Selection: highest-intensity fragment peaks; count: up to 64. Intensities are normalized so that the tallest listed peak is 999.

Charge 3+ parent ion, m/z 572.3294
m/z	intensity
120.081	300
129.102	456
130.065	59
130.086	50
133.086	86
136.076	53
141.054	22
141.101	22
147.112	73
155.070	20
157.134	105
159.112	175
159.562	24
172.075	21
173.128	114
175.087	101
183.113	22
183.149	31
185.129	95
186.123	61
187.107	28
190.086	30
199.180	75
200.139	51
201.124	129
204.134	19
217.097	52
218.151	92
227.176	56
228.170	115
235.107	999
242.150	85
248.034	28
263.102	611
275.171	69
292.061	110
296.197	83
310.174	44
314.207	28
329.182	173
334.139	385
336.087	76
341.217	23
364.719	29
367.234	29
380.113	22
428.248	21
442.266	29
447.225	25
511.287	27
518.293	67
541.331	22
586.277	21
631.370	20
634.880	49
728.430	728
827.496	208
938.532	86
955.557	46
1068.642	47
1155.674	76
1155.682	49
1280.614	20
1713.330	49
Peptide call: DFALLSLQVPLK(cam)DAK
Match probability: 0.50
Other candidates: DFALLSLQVPLKD(cam)AK - 0.25
Too few site-determining ions to place the modification firmly.
Precursor neutral mass: 1713.966 Da
Peak assignments under the best match: y1 at 147.112, y2 at 218.151, y4 at 518.293, y5 at 631.370, y6 at 728.430, y6++ at 364.719, y7 at 827.496, y8 at 955.557, y9 at 1068.642, y10 at 1155.674, y11++ at 634.880, b2 at 263.102, b3 at 334.139, b4 at 447.225, y1-H2O at 129.102, y1-NH3 at 130.086, y2-H2O at 200.139, y2-NH3 at 201.124, y8-NH3 at 938.532, a2 at 235.107, internal AL-CO at 157.134, internal AL at 185.129, internal LL-CO at 199.180, internal LL at 227.176, internal LQ at 242.150, internal LLS-H2O at 296.197, internal LLS at 314.207, internal SLQ at 329.182, internal LQV at 341.217, internal SLQV at 428.248, internal LSLQ at 442.266, internal PLK(cam)D at 511.287, F immonium at 120.081

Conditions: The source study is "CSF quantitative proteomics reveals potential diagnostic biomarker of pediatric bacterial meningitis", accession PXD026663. Source species: Homo sapiens. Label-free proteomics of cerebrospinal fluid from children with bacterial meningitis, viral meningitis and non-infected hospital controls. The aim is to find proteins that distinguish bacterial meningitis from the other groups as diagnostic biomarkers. Enzymatic digestion was performed using trypsin. Note that the instrument was Q Exactive. The software merged each recognised isotope cluster into one peak at charge 1.